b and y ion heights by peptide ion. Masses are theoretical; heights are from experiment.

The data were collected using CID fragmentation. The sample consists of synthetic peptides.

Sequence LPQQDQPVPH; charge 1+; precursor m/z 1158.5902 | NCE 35
339.203 = 4 "b3"
352.198 = 2 "y3"
449.251 = 73 "y4"
467.261 = 35 "b4"
577.309 = 45 "y5"
582.288 = 109 "b5"
692.336 = 131 "y6"
710.347 = 366 "b6"
807.400 = 34 "b7"
820.395 = 254 "y7"
906.468 = 999 "b8"
948.453 = 138 "y8"
1003.521 = 69 "b9"
1045.506 = 118 "y9"

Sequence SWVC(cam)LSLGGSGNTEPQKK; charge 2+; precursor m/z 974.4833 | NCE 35
274.119 = 32 "b2"
275.208 = 10 "y2"
373.187 = 68 "b3"
403.266 = 17 "y3"
500.319 = 473 "y4"
533.218 = 47 "b4"
608.320 = 14 "y12(2+)"
629.362 = 108 "y5"
646.302 = 817 "b5"
651.836 = 54 "y13(2+)"
708.378 = 40 "y14(2+)"
730.409 = 23 "y6"
733.334 = 44 "b6"
788.393 = 161 "y15(2+)"
837.928 = 359 "y16(2+)"
844.452 = 270 "y7"
846.418 = 66 "b7"
901.431 = 269 "b17(2+)"
901.474 = 269 "y8"
903.439 = 94 "b8"
930.967 = 113 "y17(2+)"
960.461 = 31 "b9"
988.506 = 115 "y9"
1045.527 = 277 "y10"
1047.493 = 23 "b10"
1102.549 = 849 "y11"
1104.514 = 16 "b11"
1215.633 = 262 "y12"
1218.557 = 29 "b12"
1302.665 = 999 "y13"
1319.605 = 42 "b13"
1415.749 = 130 "y14"
1448.647 = 215 "b14"
1575.780 = 129 "y15"
1674.848 = 13 "y16"
1801.854 = 35 "b17"

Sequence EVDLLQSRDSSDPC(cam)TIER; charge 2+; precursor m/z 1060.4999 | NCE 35
304.162 = 1 "y2"
344.145 = 1 "b3"
417.246 = 3 "y3"
457.229 = 1 "b4"
518.293 = 5 "y4"
528.770 = 1 "b9(2+)"
532.737 = 1 "y9(2+)"
570.313 = 3 "b5"
572.286 = 1 "b10(2+)"
590.251 = 1 "y10(2+)"
673.315 = 1 "b12(2+)"
678.324 = 2 "y5"
698.372 = 1 "b6"
711.818 = 1 "y12(2+)"
721.842 = 1 "b13(2+)"
775.377 = 999 "y6"
785.404 = 1 "b7"
832.389 = 4 "y14(2+)"
852.381 = 1 "b15(2+)"
888.931 = 209 "y15(2+)"
890.404 = 52 "y7"
908.923 = 1 "b16(2+)"
941.505 = 10 "b8"
946.444 = 8 "y16(2+)"
973.444 = 2 "b17(2+)"
977.436 = 4 "y8"
1056.532 = 1 "b9"
1064.468 = 4 "y9"
1143.564 = 4 "b10"
1179.495 = 13 "y10"
1230.596 = 6 "b11"
1335.596 = 1 "y11"
1345.623 = 679 "b12"
1422.628 = 1 "y12"
1442.676 = 1 "b13"
1602.706 = 3 "b14"
1816.838 = 2 "b16"
1945.881 = 10 "b17"

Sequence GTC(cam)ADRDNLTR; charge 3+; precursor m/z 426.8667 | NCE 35
159.076 = 62 "b2"
175.119 = 22 "y1"
195.129 = 6 "y3(2+)"
252.150 = 11 "y4(2+)"
276.167 = 39 "y2"
309.664 = 12 "y5(2+)"
319.107 = 42 "b3"
331.140 = 34 "b6(2+)"
387.714 = 51 "y6(2+)"
389.251 = 71 "y3"
390.144 = 40 "b4"
445.228 = 148 "y7(2+)"
445.675 = 148 "b8(2+)"
480.746 = 189 "y8(2+)"
502.217 = 45 "b9(2+)"
503.294 = 22 "y4"
505.171 = 15 "b5"
560.762 = 999 "y9(2+)"
611.286 = 10 "y10(2+)"
618.321 = 9 "y5"
661.272 = 5 "b6"
776.299 = 3 "b7"
889.449 = 1 "y7"
1003.426 = 1 "b9"

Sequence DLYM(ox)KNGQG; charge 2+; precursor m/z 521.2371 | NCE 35
204.098 = 16 "y2"
229.118 = 135 "b2"
252.132 = 1 "y5(2+)"
261.119 = 15 "y3"
325.650 = 3 "y6(2+)"
334.160 = 2 "b5(2+)"
375.162 = 41 "y4"
391.181 = 5 "b6(2+)"
392.182 = 114 "b3"
407.182 = 999 "y7(2+)"
419.692 = 43 "b7(2+)"
463.724 = 41 "y8(2+)"
483.721 = 421 "b8(2+)"
503.257 = 391 "y5"
539.217 = 106 "b4"
650.293 = 271 "y6"
667.312 = 29 "b5"
781.355 = 38 "b6"
813.356 = 218 "y7"
838.376 = 40 "b7"

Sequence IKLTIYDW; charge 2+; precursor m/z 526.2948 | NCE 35
205.097 = 440 "y1"
228.663 = 2 "b4(2+)"
242.186 = 379 "b2"
285.205 = 48 "b5(2+)"
320.124 = 659 "y2"
355.270 = 137 "b3"
366.736 = 11 "b6(2+)"
424.250 = 40 "b7(2+)"
456.318 = 430 "b4"
469.753 = 34 "y7(2+)"
483.187 = 856 "y3"
569.402 = 892 "b5"
596.271 = 448 "y4"
697.319 = 217 "y5"
732.465 = 696 "b6"
810.403 = 993 "y6"
847.492 = 999 "b7"
938.498 = 110 "y7"

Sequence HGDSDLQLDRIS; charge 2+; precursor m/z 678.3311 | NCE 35
195.088 = 79 "b2"
219.134 = 12 "y2"
310.115 = 158 "b3"
313.132 = 5 "b6(2+)"
366.206 = 2 "y6(2+)"
375.235 = 413 "y3"
377.162 = 9 "b7(2+)"
397.147 = 49 "b4"
422.748 = 3 "y7(2+)"
433.704 = 8 "b8(2+)"
480.261 = 4 "y8(2+)"
490.262 = 167 "y4"
491.217 = 28 "b9(2+)"
512.174 = 510 "b5"
523.777 = 18 "y9(2+)"
569.268 = 829 "b10(2+)"
581.291 = 24 "y10(2+)"
603.346 = 289 "y5"
609.802 = 37 "y11(2+)"
625.258 = 203 "b6"
625.810 = 999 "b11(2+)"
731.405 = 182 "y6"
753.316 = 182 "b7"
844.489 = 688 "y7"
866.400 = 120 "b8"
959.516 = 88 "y8"
981.427 = 324 "b9"
1046.548 = 390 "y9"
1137.528 = 11 "b10"
1161.575 = 378 "y10"
1218.596 = 554 "y11"
1250.612 = 2 "b11"

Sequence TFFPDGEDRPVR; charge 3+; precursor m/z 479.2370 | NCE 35
175.119 = 5 "y1"
186.124 = 3 "y3(2+)"
249.123 = 138 "b2"
264.174 = 2 "y4(2+)"
274.187 = 1 "y2"
321.688 = 10 "y5(2+)"
371.240 = 3 "y3"
386.209 = 3 "y6(2+)"
396.192 = 195 "b3"
414.720 = 34 "y7(2+)"
472.233 = 27 "y8(2+)"
493.245 = 1 "b4"
520.760 = 473 "y9(2+)"
527.341 = 4 "y4"
533.235 = 2 "b9(2+)"
594.294 = 999 "y10(2+)"
608.271 = 3 "b5"
631.296 = 2 "b11(2+)"
642.368 = 1 "y5"
665.293 = 1 "b6"
667.828 = 15 "y11(2+)"
771.411 = 1 "y6"
794.336 = 2 "b7"
828.432 = 1 "y7"
909.362 = 1 "b8"
943.459 = 1 "y8"

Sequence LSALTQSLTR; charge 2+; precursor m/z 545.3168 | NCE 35
175.119 = 34 "y1"
201.123 = 83 "b2"
272.160 = 155 "b3"
276.167 = 180 "y2"
302.674 = 1 "y5(2+)"
353.198 = 25 "y6(2+)"
385.245 = 184 "b4"
389.251 = 100 "y3"
409.740 = 26 "y7(2+)"
445.259 = 145 "y8(2+)"
476.283 = 301 "y4"
486.292 = 110 "b5"
488.775 = 67 "y9(2+)"
604.341 = 426 "y5"
614.351 = 108 "b6"
701.383 = 39 "b7"
705.389 = 999 "y6"
814.467 = 82 "b8"
818.473 = 279 "y7"
889.510 = 431 "y8"
915.515 = 32 "b9"
976.542 = 79 "y9"

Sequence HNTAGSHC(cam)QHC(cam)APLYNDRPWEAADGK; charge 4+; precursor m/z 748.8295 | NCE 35
212.601 = 13 "b4(2+)"
235.774 = 14 "b7(3+)"
241.111 = 9 "b5(2+)"
252.109 = 243 "b2"
284.627 = 38 "b6(2+)"
289.117 = 13 "b8(3+)"
319.161 = 44 "y3"
353.157 = 63 "b3"
377.490 = 32 "b10(3+)"
382.184 = 22 "y10(3+)"
388.682 = 58 "y7(2+)"
390.198 = 54 "y4"
420.199 = 41 "y11(3+)"
424.194 = 71 "b4"
433.172 = 45 "b8(2+)"
437.209 = 18 "y8(2+)"
454.512 = 46 "b12(3+)"
461.235 = 127 "y5"
474.553 = 34 "y12(3+)"
481.215 = 61 "b5"
497.201 = 156 "b9(2+)"
512.248 = 8 "y13(3+)"
515.259 = 379 "y9(2+)"
565.731 = 106 "b10(2+)"
568.247 = 50 "b6"
568.278 = 50 "y15(3+)"
590.278 = 74 "y6"
616.927 = 39 "b16(3+)"
621.621 = 105 "y16(3+)"
629.794 = 39 "y11(2+)"
645.746 = 161 "b11(2+)"
667.307 = 369 "y17(3+)"
681.265 = 382 "b12(2+)"
705.306 = 175 "b7"
707.303 = 168 "b18(3+)"
709.994 = 77 "y18(3+)"
711.326 = 98 "y12(2+)"
729.791 = 209 "b13(2+)"
739.654 = 734 "b19(3+)"
763.337 = 186 "y19(3+)"
776.357 = 50 "y7"
786.333 = 92 "b14(2+)"
801.680 = 70 "b20(3+)"
816.394 = 602 "y14(2+)"
844.694 = 329 "b21(3+)"
851.913 = 247 "y15(2+)"
857.041 = 647 "y22(3+)"
865.337 = 107 "b8"
867.865 = 240 "b15(2+)"
868.373 = 240 "b22(3+)"
873.410 = 190 "y8"
880.720 = 937 "y23(3+)"
892.052 = 207 "b23(3+)"
924.886 = 999 "b16(2+)"
931.928 = 600 "y16(2+)"
949.402 = 321 "b25(3+)"
982.400 = 265 "b17(2+)"
993.396 = 140 "b9"
1000.458 = 371 "y17(2+)"
1029.511 = 81 "y9"
1060.450 = 22 "b18(2+)"
1064.487 = 19 "y18(2+)"
1130.454 = 11 "b10"
1144.502 = 152 "y19(2+)"
1144.538 = 152 "y10"
1258.581 = 20 "y11"
1266.538 = 7 "b21(2+)"
1290.485 = 14 "b11"
1302.056 = 4 "b22(2+)"
1320.577 = 3 "y23(2+)"
1361.522 = 32 "b12"
1395.088 = 4 "b24(2+)"
1421.644 = 9 "y12"
1423.599 = 2 "b25(2+)"
1534.729 = 6 "y13"
1631.781 = 16 "y14"
1734.722 = 8 "b15"
1999.908 = 2 "y17"